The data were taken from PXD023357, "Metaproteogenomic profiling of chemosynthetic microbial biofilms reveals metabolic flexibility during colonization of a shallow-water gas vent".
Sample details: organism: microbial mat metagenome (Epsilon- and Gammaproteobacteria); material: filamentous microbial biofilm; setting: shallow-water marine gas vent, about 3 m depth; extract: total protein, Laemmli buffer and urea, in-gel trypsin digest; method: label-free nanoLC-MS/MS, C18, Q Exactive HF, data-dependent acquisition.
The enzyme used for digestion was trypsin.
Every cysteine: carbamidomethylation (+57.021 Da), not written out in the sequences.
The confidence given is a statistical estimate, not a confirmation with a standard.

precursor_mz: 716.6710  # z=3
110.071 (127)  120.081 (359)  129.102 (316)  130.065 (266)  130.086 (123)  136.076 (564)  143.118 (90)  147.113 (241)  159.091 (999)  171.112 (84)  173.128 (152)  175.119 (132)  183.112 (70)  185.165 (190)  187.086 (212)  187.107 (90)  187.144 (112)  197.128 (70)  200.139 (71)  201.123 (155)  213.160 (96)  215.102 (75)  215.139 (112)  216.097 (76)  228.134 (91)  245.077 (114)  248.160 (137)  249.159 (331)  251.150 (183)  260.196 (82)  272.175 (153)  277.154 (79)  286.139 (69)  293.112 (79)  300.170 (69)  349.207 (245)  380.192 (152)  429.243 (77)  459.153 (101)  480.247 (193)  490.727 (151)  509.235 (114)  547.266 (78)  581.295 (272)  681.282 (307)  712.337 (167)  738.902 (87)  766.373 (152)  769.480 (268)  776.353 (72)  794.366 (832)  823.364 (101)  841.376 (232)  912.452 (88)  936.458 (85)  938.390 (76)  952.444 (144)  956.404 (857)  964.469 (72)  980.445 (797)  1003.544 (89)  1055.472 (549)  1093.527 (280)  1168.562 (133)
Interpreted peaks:
- y1 +K, 147.113
- y2 +T, 248.160
- y3 +T, 349.207
- y4 +M, 480.247
- y5 +T, 581.295
- y6 +M, 712.337
- y7 +E, 841.376
- y8 +D, 956.404
- y9 +V, 1055.472
- y10 +L, 1168.562
- b2 +IH, 251.150
- b3 +E, 380.192
- b4 +E, 509.235
- b6 +N(+0.98)G, 681.282
- b7 +I, 794.366
- b8 +W, 980.445
- b8^2+, 490.727
- b9 +L, 1093.527
- b9^2+, 547.266
- y1-18, 129.102
- y1-17, 130.086
- y7-18, 823.364
- y8-18, 938.390
- b7-18, 776.353
- a7, 766.373
- a8, 952.444
- GI-28 internal, 143.118
- GI internal, 171.112
- LV-28 internal, 185.165
- VD-28 internal, 187.107
- LV internal, 213.160
- VD internal, 215.102
- EN(+0.98) internal, 245.077
- IW-28 internal, 272.175
- N(+0.98)GI internal, 286.139
- IW internal, 300.170
- imm(H), 110.071
- imm(W), 159.091
Proposed peptide: IHEEN(+0.98)GIWLVDEMTMTTK, 0.95
Molecular formula: C93H146N22O32S2; Monoisotopic mass: 2146.9915 Da; Precursor mass error: -0.1 ppm; Matched intensity: 70%; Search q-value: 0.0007; Order taken from the database: I1-H2, N5-G6